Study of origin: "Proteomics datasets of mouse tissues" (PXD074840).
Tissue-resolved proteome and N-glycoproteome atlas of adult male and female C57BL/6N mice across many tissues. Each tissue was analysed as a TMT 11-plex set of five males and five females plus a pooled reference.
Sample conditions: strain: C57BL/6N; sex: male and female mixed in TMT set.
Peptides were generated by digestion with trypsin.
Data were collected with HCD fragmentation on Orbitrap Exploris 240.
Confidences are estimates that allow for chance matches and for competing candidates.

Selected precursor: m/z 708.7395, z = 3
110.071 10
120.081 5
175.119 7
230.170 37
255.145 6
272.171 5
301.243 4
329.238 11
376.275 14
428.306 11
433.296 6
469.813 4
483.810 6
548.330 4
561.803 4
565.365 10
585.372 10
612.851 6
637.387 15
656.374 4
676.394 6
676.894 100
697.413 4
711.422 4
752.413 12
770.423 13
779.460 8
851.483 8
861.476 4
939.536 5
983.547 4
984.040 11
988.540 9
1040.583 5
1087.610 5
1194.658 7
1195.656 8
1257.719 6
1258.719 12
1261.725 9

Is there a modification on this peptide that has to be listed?
Yes, modified as follows: a TMT 6/10/11-plex tag on the N-terminus and a TMT 6/10/11-plex tag on K2.

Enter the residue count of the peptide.
14 amino acid residues.

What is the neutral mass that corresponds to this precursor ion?
2123.197 Da; that is (m/z − 1.00728) times 3.

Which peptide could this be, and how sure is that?
  [+229.1629]-IK[+229.1629]EHEESLDVTIPR | 0.99

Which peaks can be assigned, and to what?
110.071	immonium H
175.119	y1
230.170	tag ion
255.145	y2-17
272.171	y2
483.810	b4^2+
548.330	b5^2+
585.372	y5
612.851	b6^2+
656.374	b7^2+
770.423	b9^2+
861.476	b11-18^2+